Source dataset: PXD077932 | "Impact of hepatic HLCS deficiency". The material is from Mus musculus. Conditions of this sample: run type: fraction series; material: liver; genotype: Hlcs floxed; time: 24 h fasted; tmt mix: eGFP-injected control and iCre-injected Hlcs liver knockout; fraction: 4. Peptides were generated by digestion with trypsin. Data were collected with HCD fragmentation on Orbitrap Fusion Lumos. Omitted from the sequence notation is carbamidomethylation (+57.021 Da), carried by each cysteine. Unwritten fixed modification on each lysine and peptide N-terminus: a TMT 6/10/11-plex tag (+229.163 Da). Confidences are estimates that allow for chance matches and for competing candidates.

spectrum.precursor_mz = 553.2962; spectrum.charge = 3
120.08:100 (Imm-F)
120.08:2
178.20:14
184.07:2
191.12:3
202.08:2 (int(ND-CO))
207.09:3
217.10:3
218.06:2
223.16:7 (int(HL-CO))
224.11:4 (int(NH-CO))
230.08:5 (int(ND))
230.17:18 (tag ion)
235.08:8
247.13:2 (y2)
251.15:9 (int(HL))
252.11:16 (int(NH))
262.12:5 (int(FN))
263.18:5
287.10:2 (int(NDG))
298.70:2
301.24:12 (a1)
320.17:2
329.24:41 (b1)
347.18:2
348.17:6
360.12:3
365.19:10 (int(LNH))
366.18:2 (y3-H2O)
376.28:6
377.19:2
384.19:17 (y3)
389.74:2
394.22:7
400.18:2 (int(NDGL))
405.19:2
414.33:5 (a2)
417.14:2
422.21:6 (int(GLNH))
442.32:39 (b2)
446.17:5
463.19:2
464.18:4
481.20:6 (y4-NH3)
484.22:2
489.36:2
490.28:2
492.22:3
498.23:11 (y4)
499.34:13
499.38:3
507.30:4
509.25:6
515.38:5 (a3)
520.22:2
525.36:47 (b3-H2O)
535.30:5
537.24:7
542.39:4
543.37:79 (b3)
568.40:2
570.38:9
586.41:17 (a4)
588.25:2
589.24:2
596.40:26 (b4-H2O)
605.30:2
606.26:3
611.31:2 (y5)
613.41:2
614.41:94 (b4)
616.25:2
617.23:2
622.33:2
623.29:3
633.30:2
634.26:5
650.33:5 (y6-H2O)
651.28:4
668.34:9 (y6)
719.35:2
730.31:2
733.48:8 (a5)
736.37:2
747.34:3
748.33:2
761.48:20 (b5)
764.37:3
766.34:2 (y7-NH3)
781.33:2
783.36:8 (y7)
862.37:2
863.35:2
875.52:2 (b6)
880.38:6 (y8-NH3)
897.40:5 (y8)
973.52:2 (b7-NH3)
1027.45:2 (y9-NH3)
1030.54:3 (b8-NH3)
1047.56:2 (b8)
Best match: VITAFNDGLNHLD (confidence 99%)
Modified residues: only the fixed ones; Calculated monoisotopic mass: 1656.8674 Da; Error: -0.4 ppm; Precursor neutral mass: 1656.867 Da